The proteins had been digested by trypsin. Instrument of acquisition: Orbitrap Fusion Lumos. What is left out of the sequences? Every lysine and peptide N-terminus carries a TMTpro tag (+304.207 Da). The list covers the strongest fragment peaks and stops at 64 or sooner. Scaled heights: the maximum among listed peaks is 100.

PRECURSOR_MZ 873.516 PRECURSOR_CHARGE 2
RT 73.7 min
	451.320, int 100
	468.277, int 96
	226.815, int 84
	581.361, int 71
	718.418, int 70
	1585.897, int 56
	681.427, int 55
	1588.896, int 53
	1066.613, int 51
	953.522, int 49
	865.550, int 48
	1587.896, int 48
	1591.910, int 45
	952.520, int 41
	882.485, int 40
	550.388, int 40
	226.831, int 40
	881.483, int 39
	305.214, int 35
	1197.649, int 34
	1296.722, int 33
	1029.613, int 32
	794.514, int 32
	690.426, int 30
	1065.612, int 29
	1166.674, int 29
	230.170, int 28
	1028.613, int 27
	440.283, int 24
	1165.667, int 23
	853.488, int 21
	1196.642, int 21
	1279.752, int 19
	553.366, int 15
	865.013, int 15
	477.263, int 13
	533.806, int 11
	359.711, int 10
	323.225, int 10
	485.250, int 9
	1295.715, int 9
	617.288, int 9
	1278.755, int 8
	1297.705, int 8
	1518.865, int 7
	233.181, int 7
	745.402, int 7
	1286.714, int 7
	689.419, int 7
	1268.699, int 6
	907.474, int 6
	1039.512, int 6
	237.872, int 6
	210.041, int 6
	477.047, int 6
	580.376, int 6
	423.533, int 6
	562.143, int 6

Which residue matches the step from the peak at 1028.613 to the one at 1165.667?
Difference 137.054, in line with histidine (H) (residue mass 137.059).

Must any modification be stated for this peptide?
No, there is none to report.

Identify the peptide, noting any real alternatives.
YLHYALMVK
Confidence: 99%
Alternatives: none in contention

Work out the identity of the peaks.
451.320 is y1, 550.388 is y2, 681.427 is y3, 794.514 is y4, 865.550 is y5, 1028.613 is y6, 1165.667 is y7, 1278.755 is y8, 468.277 is b1, 581.361 is b2, 718.418 is b3, 881.483 is b4, 952.520 is b5, 1065.612 is b6, 1196.642 is b7, 1295.715 is b8, 440.283 is a1, 553.366 is a2, 690.426 is a3, 853.488 is a4, 485.250 is internal LHYA, 305.214 is whole tag, 882.485 is b4 isotope, 953.522 is b5 isotope, 1029.613 is y6 isotope, 1166.674 is y7 isotope